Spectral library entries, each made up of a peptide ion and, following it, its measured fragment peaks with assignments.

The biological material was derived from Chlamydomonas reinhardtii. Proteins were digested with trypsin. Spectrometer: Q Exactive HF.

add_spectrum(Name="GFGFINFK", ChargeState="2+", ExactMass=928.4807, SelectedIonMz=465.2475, mz=np.array([120.081,130.086,136.076,143.995,147.113,159.092,171.138,175.119,177.102,183.149,201.122,203.103,205.097,210.544,211.145,244.165,255.206,255.745,257.197,262.116,275.175,294.181,307.139,311.162,315.202,361.025,373.276,391.194,393.234,408.225,455.259,505.279,521.306,621.311,651.337,725.397,734.398,831.449]), intensity=np.array([23.8,3.1,1.9,1.2,6.3,1.6,1.6,5.0,33.6,6.5,1.8,1.0,6.7,5.4,2.9,5.9,2.4,2.9,3.6,4.3,3.6,16.2,4.2,9.0,7.7,11.6,4.2,8.0,5.2,11.7,4.8,8.8,19.2,50.0,11.8,50.2,29.6,100.0]), assignment=["imm(F)","y1-NH3","","","y1","","","","a2","","","","b2","","","","","","","b3","","y2","","","","","","y3-NH3","","y3","","","y4","","","y6","",""])
Chance of being right: 99%